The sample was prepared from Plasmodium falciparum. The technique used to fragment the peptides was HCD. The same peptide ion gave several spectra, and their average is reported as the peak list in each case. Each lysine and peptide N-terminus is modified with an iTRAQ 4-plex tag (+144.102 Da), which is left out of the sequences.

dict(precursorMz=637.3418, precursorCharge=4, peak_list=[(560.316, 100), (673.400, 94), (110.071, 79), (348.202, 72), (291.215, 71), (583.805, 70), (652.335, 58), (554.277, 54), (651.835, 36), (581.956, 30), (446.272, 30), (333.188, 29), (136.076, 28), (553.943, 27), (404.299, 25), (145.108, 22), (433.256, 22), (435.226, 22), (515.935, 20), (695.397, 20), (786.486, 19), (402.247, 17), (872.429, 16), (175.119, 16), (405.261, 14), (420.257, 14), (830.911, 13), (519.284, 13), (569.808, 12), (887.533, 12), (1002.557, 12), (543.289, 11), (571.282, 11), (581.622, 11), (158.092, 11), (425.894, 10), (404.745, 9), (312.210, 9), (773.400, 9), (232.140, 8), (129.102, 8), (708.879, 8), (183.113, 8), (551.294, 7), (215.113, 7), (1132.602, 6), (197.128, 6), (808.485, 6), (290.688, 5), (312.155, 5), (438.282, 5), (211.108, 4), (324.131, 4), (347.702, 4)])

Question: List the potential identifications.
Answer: YKDLGNGEHLEDTILNITGR
Confidence: 99%

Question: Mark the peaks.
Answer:
ion	m/z
H immonium	110.071
Y immonium	136.076
tag ion	145.108
y1-NH3	158.092
y1	175.119
y2-NH3	215.113
y2	232.140
b2++	290.688
int(GEH)	324.131
y3	333.188
b3++	348.202
b4++	404.745
b5++	433.256
y4	446.272
y5-NH3	543.289
b12+++	553.943
b12+++ iso1	554.277
y5	560.316
b9++	651.835
b9++ iso1	652.335
y6	673.400
b3	695.397
y7	786.486
b4	808.485
b13-NH3++	872.429
y8	887.533
y9	1002.557